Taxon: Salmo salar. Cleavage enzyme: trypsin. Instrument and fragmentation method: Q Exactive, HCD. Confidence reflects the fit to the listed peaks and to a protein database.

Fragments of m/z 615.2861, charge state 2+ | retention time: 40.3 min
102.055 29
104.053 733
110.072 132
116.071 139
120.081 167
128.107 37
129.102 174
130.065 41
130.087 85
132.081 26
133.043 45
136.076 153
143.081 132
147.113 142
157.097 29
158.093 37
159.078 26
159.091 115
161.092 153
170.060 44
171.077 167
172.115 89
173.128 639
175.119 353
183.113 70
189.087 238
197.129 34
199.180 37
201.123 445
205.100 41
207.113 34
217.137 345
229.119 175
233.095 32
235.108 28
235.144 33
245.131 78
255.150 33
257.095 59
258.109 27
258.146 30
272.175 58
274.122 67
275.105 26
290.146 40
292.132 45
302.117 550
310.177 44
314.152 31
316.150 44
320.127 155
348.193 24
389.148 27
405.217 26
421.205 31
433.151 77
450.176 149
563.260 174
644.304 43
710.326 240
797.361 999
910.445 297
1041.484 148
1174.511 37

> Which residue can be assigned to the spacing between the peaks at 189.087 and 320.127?
The peaks are 131.040 apart, matching methionine (M) with residue mass 131.040.

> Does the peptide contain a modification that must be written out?
Yes, the following: carbamidomethylation on C8.

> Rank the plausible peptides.
STMISFLC(cam)DR - very strong, 99%

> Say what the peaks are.
Imm-M at 104.053, Imm-F at 120.081, Imm-C(cam) at 133.043, y1-NH3 at 158.093, a2 at 161.092, b2-H2O at 171.077, internal IS-CO at 173.128, y1 at 175.119, internal IS-H2O at 183.113, b2 at 189.087, internal IS at 201.123, internal TM-CO at 205.100, internal SF-CO at 207.113, internal MI-CO at 217.137, internal TM at 233.095, internal SF at 235.108, internal MI at 245.131, internal LC(cam) at 274.122, y2 at 290.146, a3 at 292.132, b3-H2O at 302.117, b3 at 320.127, internal ISF at 348.193, internal LC(cam)D at 389.148, y3-NH3 at 433.151, y3 at 450.176, y4 at 563.260, y5 at 710.326, y6 at 797.361, y7 at 910.445, y8 at 1041.484

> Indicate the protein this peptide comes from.
Cation-independent mannose-6-phosphate receptor isoform X1 (LOC106571395, A0A1S3M9P5), residues 731 to 740; number of other genes with the same peptide: 1.

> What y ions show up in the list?
y1, y2, y3, y4, y5, y6, y7 and y8.

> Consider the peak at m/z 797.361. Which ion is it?
It is y6 at m/z 797.361: the last 6 residues (SFLCDR), charge 1+.

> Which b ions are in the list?
b2 and b3.